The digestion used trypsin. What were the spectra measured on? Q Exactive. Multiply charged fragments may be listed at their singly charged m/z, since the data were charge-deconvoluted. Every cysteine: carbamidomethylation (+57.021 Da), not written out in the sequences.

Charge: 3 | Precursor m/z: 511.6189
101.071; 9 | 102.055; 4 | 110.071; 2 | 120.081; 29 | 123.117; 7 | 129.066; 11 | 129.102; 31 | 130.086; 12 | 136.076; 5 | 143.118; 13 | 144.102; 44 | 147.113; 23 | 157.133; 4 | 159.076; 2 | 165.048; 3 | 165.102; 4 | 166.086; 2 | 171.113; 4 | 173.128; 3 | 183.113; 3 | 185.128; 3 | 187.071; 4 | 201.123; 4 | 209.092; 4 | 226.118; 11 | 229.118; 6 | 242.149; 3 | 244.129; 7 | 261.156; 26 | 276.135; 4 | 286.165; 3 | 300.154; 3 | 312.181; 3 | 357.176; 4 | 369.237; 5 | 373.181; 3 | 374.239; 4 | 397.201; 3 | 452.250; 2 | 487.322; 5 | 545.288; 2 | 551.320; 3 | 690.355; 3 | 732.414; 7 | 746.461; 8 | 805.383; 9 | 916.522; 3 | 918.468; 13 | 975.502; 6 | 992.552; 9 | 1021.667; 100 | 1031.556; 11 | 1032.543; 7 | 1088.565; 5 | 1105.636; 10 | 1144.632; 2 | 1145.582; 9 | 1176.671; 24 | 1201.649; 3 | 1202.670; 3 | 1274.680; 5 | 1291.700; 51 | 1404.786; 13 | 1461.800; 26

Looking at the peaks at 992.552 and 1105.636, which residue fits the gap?
It works out to 113.084, which fits leucine or isoleucine (L/I) (residue mass 113.084).

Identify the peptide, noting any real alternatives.
AGLDALFRSDLLNK (prob. 99%)

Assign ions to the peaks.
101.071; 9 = a2 | 102.055; 4 = ? | 110.071; 2 = ? | 120.081; 29 = imm F | 123.117; 7 = ? | 129.066; 11 = b2 | 129.102; 31 = y1-H2O | 130.086; 12 = y1-NH3 | 136.076; 5 = ? | 143.118; 13 = internal GL-CO | 144.102; 44 = ? | 147.113; 23 = y1 | 157.133; 4 = internal AL-CO | 159.076; 2 = internal DA-CO | 165.048; 3 = ? | 165.102; 4 = ? | 166.086; 2 = ? | 171.113; 4 = internal GL | 173.128; 3 = ? | 183.113; 3 = ? | 185.128; 3 = internal AL | 187.071; 4 = internal DA | 201.123; 4 = internal LD-CO | 209.092; 4 = ? | 226.118; 11 = ? | 229.118; 6 = internal LD | 242.149; 3 = b3 | 244.129; 7 = y2-NH3 | 261.156; 26 = y2 | 276.135; 4 = ? | 286.165; 3 = ? | 300.154; 3 = internal LDA | 312.181; 3 = ? | 357.176; 4 = b4 | 369.237; 5 = ? | 373.181; 3 = ? | 374.239; 4 = y3 | 397.201; 3 = ? | 452.250; 2 = ? | 487.322; 5 = y4 | 545.288; 2 = ? | 551.320; 3 = ? | 690.355; 3 = ? | 732.414; 7 = ? | 746.461; 8 = ? | 805.383; 9 = ? | 916.522; 3 = ? | 918.468; 13 = ? | 975.502; 6 = ? | 992.552; 9 = y8 | 1021.667; 100 = ? | 1031.556; 11 = ? | 1032.543; 7 = ? | 1088.565; 5 = ? | 1105.636; 10 = y9 | 1144.632; 2 = ? | 1145.582; 9 = ? | 1176.671; 24 = y10 | 1201.649; 3 = ? | 1202.670; 3 = ? | 1274.680; 5 = y11-NH3 | 1291.700; 51 = y11 | 1404.786; 13 = y12 | 1461.800; 26 = y13

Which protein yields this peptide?
26S proteasome non-ATPase regulatory subunit 5 (psmd5, F1QU35), residues 158 to 171.

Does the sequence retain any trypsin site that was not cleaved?
1, on the C-terminal side of R8.

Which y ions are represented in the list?
y1, y2, y3, y4, y8, y9, y10, y11, y12 and y13.

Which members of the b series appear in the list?
b2, b3 and b4.